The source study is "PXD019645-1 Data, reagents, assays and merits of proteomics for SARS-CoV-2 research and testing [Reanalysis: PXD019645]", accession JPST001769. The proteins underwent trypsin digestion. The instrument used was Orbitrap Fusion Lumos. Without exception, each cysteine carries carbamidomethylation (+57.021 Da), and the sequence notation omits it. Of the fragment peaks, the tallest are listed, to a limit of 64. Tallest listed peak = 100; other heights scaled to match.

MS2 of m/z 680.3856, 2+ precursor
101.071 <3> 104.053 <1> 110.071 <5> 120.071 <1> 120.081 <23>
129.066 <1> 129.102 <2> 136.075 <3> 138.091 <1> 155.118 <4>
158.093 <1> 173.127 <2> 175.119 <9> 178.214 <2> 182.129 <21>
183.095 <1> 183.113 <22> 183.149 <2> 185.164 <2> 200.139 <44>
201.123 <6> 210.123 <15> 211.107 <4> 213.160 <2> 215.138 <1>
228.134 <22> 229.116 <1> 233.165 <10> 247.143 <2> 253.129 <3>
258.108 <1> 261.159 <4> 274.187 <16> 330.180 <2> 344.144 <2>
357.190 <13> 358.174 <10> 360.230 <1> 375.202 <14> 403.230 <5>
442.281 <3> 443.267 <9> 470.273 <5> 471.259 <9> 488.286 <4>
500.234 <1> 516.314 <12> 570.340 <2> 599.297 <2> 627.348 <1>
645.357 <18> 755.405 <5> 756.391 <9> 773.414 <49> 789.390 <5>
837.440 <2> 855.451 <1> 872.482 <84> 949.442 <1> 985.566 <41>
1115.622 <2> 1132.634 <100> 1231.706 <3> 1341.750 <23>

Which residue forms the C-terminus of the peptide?
Arginine (R)

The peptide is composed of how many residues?
Its length is 11 residues.

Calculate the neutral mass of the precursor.
Multiplying (m/z − 1.00728) by 2 gives a neutral mass of 1358.757 Da.

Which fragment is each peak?
175.119 y1 +R, 274.187 y2 +V, 403.230 y3 +E, 516.314 y4 +L, 645.357 y5 +E, 773.414 y6 +Q, 872.482 y7 +V, 985.566 y8 +I, 1132.634 y9 +F, 1231.706 y10 +V, 228.134 b2 +QV, 375.202 b3 +F, 488.286 b4 +I, 158.093 y1-17, 627.348 y5-18, 755.405 y6-18, 756.391 y6-17, 855.451 y7-17, 210.123 b2-18, 211.107 b2-17, 357.190 b3-18, 358.174 b3-17, 470.273 b4-18, 471.259 b4-17, 101.071 a1, 200.139 a2, 185.164 internal IV-28, 201.123 internal EV-28, 213.160 internal IV, 229.116 internal EV, 233.165 internal FI-28, 247.143 internal VF, 258.108 internal QE, 261.159 internal FI, 360.230 internal VFI, 500.234 internal QELE, 120.081 imm. F

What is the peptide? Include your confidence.
QVFIVQELEVR
Certainty: high
Not ruled out: none

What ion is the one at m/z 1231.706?
Identity of m/z 1231.706: y10 - the last 10 residues (VFIVQELEVR), charge 1+.

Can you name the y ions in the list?
y1, y2, y3, y4, y5, y6, y7, y8, y9 and y10.

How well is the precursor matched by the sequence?
By calculation the m/z is 680.3852, which means an error of +0.6 ppm.

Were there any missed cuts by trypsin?
No, none.